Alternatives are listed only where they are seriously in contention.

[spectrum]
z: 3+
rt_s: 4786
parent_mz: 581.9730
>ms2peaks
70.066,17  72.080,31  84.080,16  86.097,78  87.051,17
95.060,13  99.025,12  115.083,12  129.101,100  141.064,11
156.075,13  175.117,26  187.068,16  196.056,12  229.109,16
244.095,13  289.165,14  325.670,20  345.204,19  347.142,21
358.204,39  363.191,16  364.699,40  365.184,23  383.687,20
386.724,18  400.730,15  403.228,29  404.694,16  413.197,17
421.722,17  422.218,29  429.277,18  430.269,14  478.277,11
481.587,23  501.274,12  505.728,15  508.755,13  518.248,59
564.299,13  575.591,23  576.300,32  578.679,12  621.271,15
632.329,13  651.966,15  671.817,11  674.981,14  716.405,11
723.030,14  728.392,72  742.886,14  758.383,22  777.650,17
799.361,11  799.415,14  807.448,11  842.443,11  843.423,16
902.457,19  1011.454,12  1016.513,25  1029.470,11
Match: MKPFIVGENPLDIDR
Chance of being right: 0.99
Mods: none; Theoretical neutral mass: 1742.9025 Da; Explained intensity: 39%; Cleavages seen: 7 of 14; Species: Haloferax mediterranei
What each peak is: 70.07 P immonium, 72.08 V immonium, 84.08 K-NH3 immonium, 86.10 L/I immonium, 175.12 y1, 364.70 y6 2+, 403.23 y3, 421.72 y7 2+, 508.76 b9 2+, 518.25 y4, 576.30 precursor-NH3 3+, 716.41 b6, 728.39 y6, 742.89 y13 2+, 842.44 y7, 902.46 b8, 1011.45 y9-NH3, 1016.51 b9

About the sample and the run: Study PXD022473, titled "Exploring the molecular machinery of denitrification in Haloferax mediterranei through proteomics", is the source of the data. Sample source (organism): Haloferax mediterranei ATCC 33500. Conditions of this sample: strain: R-4 (ATCC 33500); material: membrane fraction (detergent micelles); genotype: wild type; treatment: anaerobic with 50 mM nitrate (denitrifying); time: 6 days anaerobic incubation; medium: 20% salt water with 0.5% yeast extract; extract: Triton X-100 solubilised membrane proteins; method: reversed-phase peptide LC, positive ESI QTOF, Auto MS/MS. Proteins were subjected to digestion with trypsin. The peptide ions were fragmented by CID.